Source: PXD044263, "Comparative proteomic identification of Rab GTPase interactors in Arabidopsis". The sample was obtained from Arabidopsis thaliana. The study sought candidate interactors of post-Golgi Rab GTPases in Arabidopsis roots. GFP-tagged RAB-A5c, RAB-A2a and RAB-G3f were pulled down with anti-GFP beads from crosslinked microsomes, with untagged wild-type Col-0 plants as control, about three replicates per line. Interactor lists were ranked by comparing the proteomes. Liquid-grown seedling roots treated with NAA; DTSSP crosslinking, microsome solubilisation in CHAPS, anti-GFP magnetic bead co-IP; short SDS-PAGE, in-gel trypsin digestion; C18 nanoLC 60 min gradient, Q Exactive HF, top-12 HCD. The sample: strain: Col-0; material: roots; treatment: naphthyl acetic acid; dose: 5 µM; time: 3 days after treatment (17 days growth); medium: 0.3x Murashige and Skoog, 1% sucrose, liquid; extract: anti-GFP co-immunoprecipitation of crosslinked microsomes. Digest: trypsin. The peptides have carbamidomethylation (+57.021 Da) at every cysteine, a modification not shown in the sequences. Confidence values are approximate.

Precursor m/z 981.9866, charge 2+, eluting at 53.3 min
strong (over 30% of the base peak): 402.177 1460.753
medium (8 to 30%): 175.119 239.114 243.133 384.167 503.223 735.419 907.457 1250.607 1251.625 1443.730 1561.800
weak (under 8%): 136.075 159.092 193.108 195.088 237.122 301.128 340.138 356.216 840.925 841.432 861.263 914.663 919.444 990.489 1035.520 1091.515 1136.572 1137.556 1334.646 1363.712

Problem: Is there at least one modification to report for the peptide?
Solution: No, nothing to report.

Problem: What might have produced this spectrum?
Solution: TYHTPLNTQGDYVNALR
How sure: 99%
Other possibilities: nothing close

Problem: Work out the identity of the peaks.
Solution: 136.075 [Imm-Y], 175.119 [y1], 237.122 [a2], 239.114 [internal-HT], 301.128 [internal-YH], 384.167 [b3-H2O], 402.177 [b3], 503.223 [b4], 735.419 [y6], 840.925 [y15-H2O++], 841.432 [y15-NH3++], 907.457 [y8], 1035.520 [y9], 1136.572 [y10], 1250.607 [y11], 1363.712 [y12], 1443.730 [y13-NH3], 1460.753 [y13], 1561.800 [y14]

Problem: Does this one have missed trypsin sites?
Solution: The peptide contains none.

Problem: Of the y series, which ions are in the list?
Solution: y1, y6, y8, y9, y10, y11, y12, y13 and y14.